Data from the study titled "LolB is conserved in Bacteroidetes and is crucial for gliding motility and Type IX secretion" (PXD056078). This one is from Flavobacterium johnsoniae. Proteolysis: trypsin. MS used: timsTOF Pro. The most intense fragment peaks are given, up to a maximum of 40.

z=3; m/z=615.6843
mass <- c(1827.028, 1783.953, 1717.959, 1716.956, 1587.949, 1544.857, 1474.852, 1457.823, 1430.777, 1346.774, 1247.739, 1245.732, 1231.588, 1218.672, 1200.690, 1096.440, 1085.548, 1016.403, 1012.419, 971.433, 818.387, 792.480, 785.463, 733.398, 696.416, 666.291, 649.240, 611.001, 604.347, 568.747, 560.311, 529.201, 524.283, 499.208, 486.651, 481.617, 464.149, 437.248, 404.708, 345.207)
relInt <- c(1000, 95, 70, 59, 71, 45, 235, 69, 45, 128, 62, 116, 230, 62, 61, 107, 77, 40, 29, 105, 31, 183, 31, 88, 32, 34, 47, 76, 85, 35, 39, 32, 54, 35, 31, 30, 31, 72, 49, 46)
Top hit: QELQTSRPLPNIALHK - strong
Modified residues: none; Molecular formula: C81H137N25O24; Theoretical neutral mass: 1844.0268 Da; Cleavages seen: 6 of 15; Taxon: Flavobacterium johnsoniae; Observed mass: 1844.031 Da; Residues the ladder does not order: S6-L9, P10-K16
Peak assignments: 785.46 y14-H2O++ | 792.48 y7 | 1245.73 y11 | 1346.77 y12 | 1430.78 b13-H2O | 1457.82 y13-NH3 | 1474.85 y13 | 1544.86 b14-NH3 | 1587.95 y14 | 1716.96 y15 | 1717.96 y15 isotope